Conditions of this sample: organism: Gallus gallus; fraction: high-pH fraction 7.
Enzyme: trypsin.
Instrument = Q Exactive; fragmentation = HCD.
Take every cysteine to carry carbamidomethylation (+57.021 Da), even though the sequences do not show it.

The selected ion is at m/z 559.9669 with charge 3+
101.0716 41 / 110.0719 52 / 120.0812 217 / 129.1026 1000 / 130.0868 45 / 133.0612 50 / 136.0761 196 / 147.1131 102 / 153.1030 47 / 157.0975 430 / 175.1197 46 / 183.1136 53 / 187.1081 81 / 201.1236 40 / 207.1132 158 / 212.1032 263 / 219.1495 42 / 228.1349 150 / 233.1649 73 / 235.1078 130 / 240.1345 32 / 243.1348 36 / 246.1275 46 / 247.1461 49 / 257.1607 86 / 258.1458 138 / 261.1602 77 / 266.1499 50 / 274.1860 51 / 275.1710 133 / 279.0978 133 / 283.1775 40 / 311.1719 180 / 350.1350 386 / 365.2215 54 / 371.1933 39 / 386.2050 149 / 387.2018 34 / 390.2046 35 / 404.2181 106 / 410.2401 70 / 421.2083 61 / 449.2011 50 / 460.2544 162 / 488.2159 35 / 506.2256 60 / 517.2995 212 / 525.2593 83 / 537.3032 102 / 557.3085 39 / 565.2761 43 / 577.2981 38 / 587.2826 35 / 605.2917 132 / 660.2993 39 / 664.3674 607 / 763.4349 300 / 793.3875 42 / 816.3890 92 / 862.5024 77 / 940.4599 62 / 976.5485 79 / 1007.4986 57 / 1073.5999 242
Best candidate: GVAYDVPNVVFLEQK
Reliability: 0.99
Elemental formula: C78H120N18O23; Share of listed intensity explained: 86%; Backbone bonds with an ion: 12 of 14; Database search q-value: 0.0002; Order not shown by the fragments: G1-V2, Y4-D5
Explained peaks: y1 147.1131, y2 275.1710, y3 404.2181, y4 517.2995, y5 664.3674, y6 763.4349, y7 862.5024, y8 976.5485, y9 1073.5999, y9(2+) 537.3032, b2 157.0975, b3 228.1349, b5 506.2256, b6 605.2917, b8 816.3890, y1-NH3 130.0868, y2-H2O 257.1607, y2-NH3 258.1458, y3-H2O 386.2050, b5-H2O 488.2159, b6-H2O 587.2826, a2 129.1026, a6 577.2981, internal AY-CO 207.1132, internal PN 212.1032, internal VF-CO 219.1495, internal FL-CO 233.1649, internal AY 235.1078, internal LE 243.1348, internal VF 247.1461, internal FL 261.1602, internal YD 279.0978, internal VPN 311.1719, internal AYD 350.1350, internal LEQ 371.1933, internal FLE 390.2046, internal VPNV 410.2401, internal VAYD 449.2011, internal NVVF 460.2544, internal PNVVF 557.3085, imm. Q 101.0716, imm. F 120.0812, imm. Y 136.0761